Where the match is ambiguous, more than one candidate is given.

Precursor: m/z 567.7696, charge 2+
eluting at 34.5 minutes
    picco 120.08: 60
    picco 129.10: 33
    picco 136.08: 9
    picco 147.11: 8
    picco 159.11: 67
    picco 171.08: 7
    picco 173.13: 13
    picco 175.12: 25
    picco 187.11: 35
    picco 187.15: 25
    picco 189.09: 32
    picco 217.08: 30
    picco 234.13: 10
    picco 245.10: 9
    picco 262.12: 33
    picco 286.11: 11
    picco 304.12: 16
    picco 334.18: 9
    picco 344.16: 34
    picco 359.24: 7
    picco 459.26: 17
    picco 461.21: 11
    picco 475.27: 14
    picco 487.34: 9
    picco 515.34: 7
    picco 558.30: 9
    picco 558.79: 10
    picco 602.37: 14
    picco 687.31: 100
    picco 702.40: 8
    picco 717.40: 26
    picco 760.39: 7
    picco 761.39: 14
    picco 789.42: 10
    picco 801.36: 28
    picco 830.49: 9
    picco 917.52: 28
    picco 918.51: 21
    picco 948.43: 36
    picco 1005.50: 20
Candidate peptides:
  SVFNPENGDR [99%]
Molecular formula: C47H71N15O18
Cleavages seen: 5 of 9
Order not shown by the fragments: S1-V2, P5-E6, N7-D9
Identified fragments: 120.08 imm(F), 159.11 a2, 175.12 y1, 187.11 b2, 234.13 internal-FN-CO, 262.12 internal-FN, 334.18 b3, 344.16 y6++, 461.21 y4, 687.31 y6, 801.36 y7, 948.43 y8

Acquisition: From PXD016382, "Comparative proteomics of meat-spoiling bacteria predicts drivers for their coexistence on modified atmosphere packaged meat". Sample details: material: bacterial cells; medium: meat simulation medium; time: exponential growth phase. Enzymatic digestion was performed using trypsin. The instrument in this experiment was Q Exactive HF-X; ions were fragmented by HCD.